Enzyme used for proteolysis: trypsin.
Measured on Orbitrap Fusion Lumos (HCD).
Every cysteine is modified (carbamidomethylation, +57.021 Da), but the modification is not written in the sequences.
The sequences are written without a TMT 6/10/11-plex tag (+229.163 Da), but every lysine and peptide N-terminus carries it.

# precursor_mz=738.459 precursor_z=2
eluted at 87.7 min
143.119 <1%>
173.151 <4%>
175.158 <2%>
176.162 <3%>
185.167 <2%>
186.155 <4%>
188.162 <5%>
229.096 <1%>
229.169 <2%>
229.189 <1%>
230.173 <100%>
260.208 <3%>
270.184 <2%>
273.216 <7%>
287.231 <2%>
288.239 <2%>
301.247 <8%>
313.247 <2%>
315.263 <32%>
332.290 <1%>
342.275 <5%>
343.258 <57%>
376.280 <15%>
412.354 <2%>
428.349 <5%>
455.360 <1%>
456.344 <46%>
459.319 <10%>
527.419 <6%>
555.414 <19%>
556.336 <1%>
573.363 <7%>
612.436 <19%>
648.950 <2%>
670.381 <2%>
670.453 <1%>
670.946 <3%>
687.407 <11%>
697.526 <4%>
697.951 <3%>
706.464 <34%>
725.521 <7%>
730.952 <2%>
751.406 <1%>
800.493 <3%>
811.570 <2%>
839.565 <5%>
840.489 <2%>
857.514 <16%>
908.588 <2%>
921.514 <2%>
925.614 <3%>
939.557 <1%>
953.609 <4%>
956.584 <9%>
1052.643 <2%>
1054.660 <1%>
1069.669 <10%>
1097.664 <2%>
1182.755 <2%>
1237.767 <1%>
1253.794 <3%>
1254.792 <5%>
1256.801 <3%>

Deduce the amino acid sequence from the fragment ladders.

The 2+ precursor at m/z 738.459 corresponds to a neutral mass of 1474.903 Da.

y series, read from the C-terminus, beginning at water plus a proton (19.018):
y1 376.280: +357.262 = K(+229.16)
y ion 751.406: +375.126 = a gap, not read here
y ion 921.514: +170.108 = a gap that may be A + V, or G + L/I (this step gives no order)
Step from the final y ion to the whole peptide (MH+): 554.40 = a gap, not read here

b series | from N-terminus | start H+ (1.007):
b1 343.258: +342.251 = L/I with the terminal +229.16
b2 456.344: +113.086 = L/I
b3 555.414: +99.070 = V
b4 612.436: +57.022 = G
b5 725.521: +113.085 = L/I
b6 839.565: +114.044 = N
b7 953.609: +114.044 = N
From the final b ion to the full peptide (MH+, water subtracted): 504.29 = a gap that may be K(+229.16) + M(+15.99) (this step gives no order)

From b 953.609, y 376.280 and the neutral mass: 147.03 = M(+15.99)

The spectrum matches ILVGINNM(+15.99)K, whose calculated mass is 1474.895 Da. These steps cannot tell L from I.

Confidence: 0.99
Identified fragments: 229.096 = internal NN, 230.173 = cleaved tag, 270.184 = internal LVG, 315.263 = a1, 343.258 = b1, 376.280 = y1, 428.349 = a2, 456.344 = b2, 459.319 = y2-CH4SO, 527.419 = a3, 555.414 = b3, 573.363 = y3-CH4SO, 612.436 = b4, 687.407 = y4-CH4SO, 697.526 = a5, 706.464 = p-CH4SO++, 725.521 = b5, 751.406 = y4, 800.493 = y5-CH4SO, 811.570 = a6, 839.565 = b6, 857.514 = y6-CH4SO, 921.514 = y6, 925.614 = a7, 953.609 = b7, 956.584 = y7-CH4SO, 1069.669 = y8-CH4SO